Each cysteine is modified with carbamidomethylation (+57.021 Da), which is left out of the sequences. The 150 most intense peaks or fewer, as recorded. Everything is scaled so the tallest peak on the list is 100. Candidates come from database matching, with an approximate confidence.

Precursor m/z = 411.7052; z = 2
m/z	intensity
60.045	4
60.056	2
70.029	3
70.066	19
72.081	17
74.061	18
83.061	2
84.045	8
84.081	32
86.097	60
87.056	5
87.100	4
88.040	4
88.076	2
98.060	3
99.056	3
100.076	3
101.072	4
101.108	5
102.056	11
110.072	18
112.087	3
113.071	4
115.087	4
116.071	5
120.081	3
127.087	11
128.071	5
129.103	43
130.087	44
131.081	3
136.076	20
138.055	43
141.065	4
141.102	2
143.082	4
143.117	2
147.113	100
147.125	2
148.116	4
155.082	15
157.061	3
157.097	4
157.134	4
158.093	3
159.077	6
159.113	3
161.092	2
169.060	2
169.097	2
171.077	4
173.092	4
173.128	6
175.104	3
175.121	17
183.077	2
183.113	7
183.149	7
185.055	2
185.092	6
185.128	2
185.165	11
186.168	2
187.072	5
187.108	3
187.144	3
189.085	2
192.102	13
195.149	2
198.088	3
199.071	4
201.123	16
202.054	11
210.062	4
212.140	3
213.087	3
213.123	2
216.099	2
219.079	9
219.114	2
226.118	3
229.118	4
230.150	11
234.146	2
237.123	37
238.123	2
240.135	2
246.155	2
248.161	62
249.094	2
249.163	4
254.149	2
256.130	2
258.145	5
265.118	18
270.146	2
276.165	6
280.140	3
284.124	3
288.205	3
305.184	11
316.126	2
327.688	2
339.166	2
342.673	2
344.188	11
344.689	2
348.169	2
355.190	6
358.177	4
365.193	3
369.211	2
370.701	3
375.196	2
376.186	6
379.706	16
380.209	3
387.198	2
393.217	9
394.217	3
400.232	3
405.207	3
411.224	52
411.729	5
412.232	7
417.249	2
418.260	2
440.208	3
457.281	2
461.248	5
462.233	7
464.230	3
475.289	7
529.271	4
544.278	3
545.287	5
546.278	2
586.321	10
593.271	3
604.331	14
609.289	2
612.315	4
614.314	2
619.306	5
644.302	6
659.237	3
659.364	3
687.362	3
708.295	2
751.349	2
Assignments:
imm(T) 74.061
imm(E-H2O) 84.045
imm(K-NH3) 84.081
imm(L/I) 86.097
imm(L/I) 13C 87.100
imm(K) 101.108
imm(E) 102.056
y1-H2O 129.103
y1-NH3 130.087
y1 147.113
y1 13C 148.116
b2-CH4SO 155.082
y4-NH3(2+) 201.123
b2 219.079
y2-H2O 230.150
y2 248.161
y2 13C 249.163
b3-CH4SO 284.124
y3 305.184
y7-CH4SO(2+) 344.188
y7-CH4SO(2+) 13C 344.689
y7(2+) 376.186
parent-CH4SO(2+) 379.706
parent-CH4SO(2+) 13C 380.209
y5-H2O 457.281
y5 475.289
y6-H2O 586.321
y6 604.331
Sequences that fit:
1. AM(+15.99)EGLGTK [0.98]
PTMs: oxidation on M2; Molecular formula: C33H59N9O13S; Calculated mass: 821.3953 Da; Explained intensity: 45%; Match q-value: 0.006; Source protein: Annexin (nex-2, Q27512); Taxon: Caenorhabditis elegans; Neutral mass: 821.396 Da

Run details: The study covers Caenorhabditis elegans and Homo sapiens. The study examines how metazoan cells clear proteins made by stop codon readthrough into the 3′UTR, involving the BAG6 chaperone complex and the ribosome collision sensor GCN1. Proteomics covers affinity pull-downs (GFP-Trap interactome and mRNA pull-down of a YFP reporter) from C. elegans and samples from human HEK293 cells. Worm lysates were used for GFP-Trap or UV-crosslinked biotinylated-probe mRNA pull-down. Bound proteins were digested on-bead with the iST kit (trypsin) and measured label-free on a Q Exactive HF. Proteins were subjected to digestion with trypsin. Spectra were acquired by HCD fragmentation; the instrument was Q Exactive HF.